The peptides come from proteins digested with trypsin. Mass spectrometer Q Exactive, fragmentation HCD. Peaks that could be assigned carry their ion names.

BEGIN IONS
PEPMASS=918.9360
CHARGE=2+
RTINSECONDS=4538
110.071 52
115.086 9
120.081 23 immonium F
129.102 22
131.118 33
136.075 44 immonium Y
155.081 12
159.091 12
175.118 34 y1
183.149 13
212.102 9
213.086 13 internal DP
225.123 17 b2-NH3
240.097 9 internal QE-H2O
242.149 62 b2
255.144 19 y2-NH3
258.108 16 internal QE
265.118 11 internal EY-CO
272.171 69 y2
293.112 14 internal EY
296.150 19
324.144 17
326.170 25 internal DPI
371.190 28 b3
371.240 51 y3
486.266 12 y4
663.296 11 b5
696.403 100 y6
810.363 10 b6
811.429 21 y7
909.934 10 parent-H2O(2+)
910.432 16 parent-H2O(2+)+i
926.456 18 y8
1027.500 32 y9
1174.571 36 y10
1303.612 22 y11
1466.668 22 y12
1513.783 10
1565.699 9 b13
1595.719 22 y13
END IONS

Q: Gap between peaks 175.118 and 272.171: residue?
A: The two peaks differ by 97.053; this matches proline (P), residue mass 97.053.

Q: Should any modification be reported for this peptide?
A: No, none.

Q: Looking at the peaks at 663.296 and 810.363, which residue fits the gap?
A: The spacing of 147.067 matches phenylalanine (F), whose residue mass is 147.068.

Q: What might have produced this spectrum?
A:
* IQEYEFTDDPIDVPR [very high]

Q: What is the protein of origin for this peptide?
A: Transcriptional adapter 3 (TADA3, O75528), residues 130 to 144.

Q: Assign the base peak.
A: It is y6 at m/z 696.403: the last 6 residues (PIDVPR), charge 1+.

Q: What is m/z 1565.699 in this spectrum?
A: m/z 1565.699, ion b13, the first 13 residues (IQEYEFTDDPIDV), charge 1+.

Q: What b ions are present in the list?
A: b2, b3, b5, b6 and b13.